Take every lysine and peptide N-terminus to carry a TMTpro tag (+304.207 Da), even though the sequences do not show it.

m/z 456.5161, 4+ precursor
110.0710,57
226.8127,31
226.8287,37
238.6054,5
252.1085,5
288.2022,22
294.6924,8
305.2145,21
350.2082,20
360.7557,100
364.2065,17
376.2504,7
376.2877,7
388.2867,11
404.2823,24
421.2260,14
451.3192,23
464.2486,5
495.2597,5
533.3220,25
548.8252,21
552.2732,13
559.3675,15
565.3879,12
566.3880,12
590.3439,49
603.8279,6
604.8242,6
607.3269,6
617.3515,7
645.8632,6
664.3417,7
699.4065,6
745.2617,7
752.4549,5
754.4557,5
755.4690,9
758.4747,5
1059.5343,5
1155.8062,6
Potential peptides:
1) VEGHNFDIRK (high)
PTMs: only the fixed ones; Matched intensity: 60%; From protein: Protein translocase subunit SecA (secA, Q6MR29); Residues: 621-630; Order not shown by the fragments: F6-D7, I8-R9
What each peak is:
110.0710 Imm-H
252.1085 int HN
305.2145 whole tag
360.7557 y3^2+
364.2065 b4^2+
376.2877 a1
404.2823 b1
421.2260 b5^2+
451.3192 y1
533.3220 b2
548.8252 y6^2+
552.2732 b7^2+
590.3439 b3
617.3515 y7^2+
645.8632 y8^2+

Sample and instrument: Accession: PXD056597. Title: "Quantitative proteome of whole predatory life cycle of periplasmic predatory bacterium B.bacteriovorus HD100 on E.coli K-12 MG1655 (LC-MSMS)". Taxonomy: Bdellovibrio bacteriovorus HD100. Sample details: strain: HD100 and K-12 MG1655; material: cell pellet; genotype: wild type; medium: Ca/HEPES buffer. The peptides result from digestion with trypsin. The data come from Orbitrap Fusion Lumos.